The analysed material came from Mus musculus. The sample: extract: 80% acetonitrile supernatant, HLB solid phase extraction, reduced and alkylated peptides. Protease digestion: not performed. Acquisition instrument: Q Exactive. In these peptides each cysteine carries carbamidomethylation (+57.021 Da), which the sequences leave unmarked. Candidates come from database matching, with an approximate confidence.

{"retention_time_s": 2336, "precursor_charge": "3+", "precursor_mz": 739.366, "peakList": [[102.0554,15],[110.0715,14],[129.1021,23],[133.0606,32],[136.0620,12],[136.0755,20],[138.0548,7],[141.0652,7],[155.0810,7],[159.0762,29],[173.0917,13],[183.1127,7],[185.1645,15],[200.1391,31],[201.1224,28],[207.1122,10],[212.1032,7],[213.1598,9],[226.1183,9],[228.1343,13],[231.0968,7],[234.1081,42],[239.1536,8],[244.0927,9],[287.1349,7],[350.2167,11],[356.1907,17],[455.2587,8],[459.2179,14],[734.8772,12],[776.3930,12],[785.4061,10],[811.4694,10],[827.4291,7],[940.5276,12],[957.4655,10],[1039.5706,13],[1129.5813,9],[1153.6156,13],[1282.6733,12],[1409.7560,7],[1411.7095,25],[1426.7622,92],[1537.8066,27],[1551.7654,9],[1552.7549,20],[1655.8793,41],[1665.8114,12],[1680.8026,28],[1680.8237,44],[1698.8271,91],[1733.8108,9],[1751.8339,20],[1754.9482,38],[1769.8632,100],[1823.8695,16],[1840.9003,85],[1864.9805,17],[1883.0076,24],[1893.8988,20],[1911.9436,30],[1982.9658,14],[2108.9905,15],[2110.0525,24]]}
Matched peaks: 133.06 y(2) +GG | 234.11 y(3) +T | 213.16 b(2) +IV | 350.22 b(3) +H | 811.47 b(7) | 940.53 b(8) +E | 1153.62 b(10) +VN | 1282.67 b(11) +E | 1411.71 b(12) +E | 734.88 b(13)^2+ +G | 785.41 b(14)^2+ +T | 1698.83 b(15) +E | 1769.86 b(16) +A | 1840.90 b(17) +A | 1911.94 b(18) +A | 1982.97 b(19) +A | 287.13 y(4)-18 | 1551.77 b(14)-18 | 1552.75 b(14)-17 | 776.39 b(14)-18^2+ | 1680.82 b(15)-18 | 1751.83 b(16)-18 | 1823.87 b(17)-17 | 1893.90 b(18)-18 | 185.16 a(2) | 141.07 GT-18 internal | 155.08 AT-18 internal | 159.08 GT internal | 173.09 AT internal | 231.10 TE internal | 244.09 NE internal | 102.06 immonium E | 110.07 immonium H
Peptide: IVHKSFVEVNEEGTEAAAATGG (0.99)
Modifications: none
Backbone bonds with an ion: 15 of 21
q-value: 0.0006
Precursor neutral mass: 2215.076 Da
Stretches of unproven order: I1-V2, K4-V7, V9-N10